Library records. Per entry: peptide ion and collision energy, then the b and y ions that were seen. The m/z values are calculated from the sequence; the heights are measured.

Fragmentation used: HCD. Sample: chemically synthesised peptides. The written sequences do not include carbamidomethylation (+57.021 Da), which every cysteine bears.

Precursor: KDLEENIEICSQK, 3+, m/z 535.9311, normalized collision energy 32
147.113 [12%] <y1>; 244.129 [7%] <b2>; 261.621 [7%] <y4²⁺>; 275.171 [7%] <y2>; 318.163 [3%] <y5²⁺>; 357.213 [11%] <b3>; 362.203 [33%] <y3>; 365.174 [2%] <b6²⁺>; 421.716 [3%] <b7²⁺>; 486.256 [18%] <b4>;
522.234 [71%] <y4>; 615.298 [29%] <b5>; 635.318 [90%] <y5>; 729.341 [77%] <b6>; 730.340 [31%] <b12²⁺>; 764.361 [100%] <y6>; 842.425 [31%] <b7>; 877.445 [9%] <y7>; 971.468 [16%] <b8>; 1084.552 [2%] <b9>

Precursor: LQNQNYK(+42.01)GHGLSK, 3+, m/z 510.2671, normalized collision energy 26
147.113 [3%] <y1>; 234.145 [4%] <y2>; 242.150 [25%] <b2>; 299.669 [2%] <y6²⁺>; 356.193 [2%] <b3>; 384.722 [4%] <y7²⁺>; 404.250 [5%] <y4>; 466.253 [6%] <y8²⁺>; 484.251 [1%] <b4>; 523.275 [9%] <y9²⁺>;
541.309 [3%] <y5>; 563.275 [1%] <b9²⁺>; 587.304 [7%] <y10²⁺>; 598.331 [14%] <y6>; 644.326 [100%] <y11²⁺>; 691.844 [3%] <b12²⁺>; 708.355 [17%] <y12²⁺>; 761.358 [2%] <b6>; 768.436 [7%] <y7>; 931.500 [4%] <y8>;
1045.542 [7%] <y9>

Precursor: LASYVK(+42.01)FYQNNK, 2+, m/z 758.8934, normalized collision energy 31
147.113 [5%] <y1>; 185.128 [38%] <b2>; 261.156 [12%] <y2>; 272.160 [28%] <b3>; 375.199 [33%] <y3>; 435.224 [7%] <b4>; 492.251 [10%] <y7²⁺>; 503.257 [21%] <y4>; 534.292 [6%] <b5>; 541.785 [9%] <y8²⁺>;
623.317 [3%] <y9²⁺>; 666.321 [58%] <y5>; 704.398 [3%] <b6>; 813.389 [89%] <y6>; 983.495 [100%] <y7>; 1082.563 [48%] <y8>; 1245.626 [12%] <y9>; 1332.658 [21%] <y10>; 1403.695 [5%] <y11>

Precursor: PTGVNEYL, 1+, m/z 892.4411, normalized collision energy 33
132.102 [5%] <y1>; 199.108 [42%] <b2>; 256.129 [100%] <b3>; 295.165 [32%] <y2>; 355.198 [93%] <b4>; 469.241 [58%] <b5>; 538.251 [6%] <y4>; 598.283 [91%] <b6>; 761.346 [39%] <b7>; 795.388 [4%] <y7>